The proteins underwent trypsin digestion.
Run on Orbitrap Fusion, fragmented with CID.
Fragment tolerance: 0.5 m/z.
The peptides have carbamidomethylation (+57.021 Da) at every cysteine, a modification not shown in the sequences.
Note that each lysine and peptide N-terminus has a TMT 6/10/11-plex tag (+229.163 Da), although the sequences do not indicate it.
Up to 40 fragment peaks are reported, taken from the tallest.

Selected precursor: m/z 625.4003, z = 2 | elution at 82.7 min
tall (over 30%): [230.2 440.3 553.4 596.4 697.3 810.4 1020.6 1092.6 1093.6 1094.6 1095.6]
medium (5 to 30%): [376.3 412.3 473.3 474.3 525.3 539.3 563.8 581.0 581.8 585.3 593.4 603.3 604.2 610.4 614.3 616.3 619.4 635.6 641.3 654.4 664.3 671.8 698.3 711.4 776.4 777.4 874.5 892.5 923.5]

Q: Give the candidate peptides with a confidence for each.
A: PIITGYK
ID confidence: very high

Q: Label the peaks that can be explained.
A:
- 697.3: y4
- 553.4: b3
- 596.4: y3
- 440.3: b2
- 810.4: y5
- 376.3: y1
- 654.4: b4
- 412.3: a2
- 616.3: p-H2O++
- 539.3: y2
- 874.5: b6
- 923.5: y6
- 711.4: b5
- 698.3: y4 isotope
- 525.3: a3

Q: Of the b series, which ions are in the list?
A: b2, b3, b4, b5 and b6.

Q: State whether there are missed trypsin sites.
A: None were missed.

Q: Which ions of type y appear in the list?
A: y1, y2, y3, y4, y5 and y6.

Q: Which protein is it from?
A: Cell adhesion molecule 3 (CADM3, Q8N126), residues 133 to 139.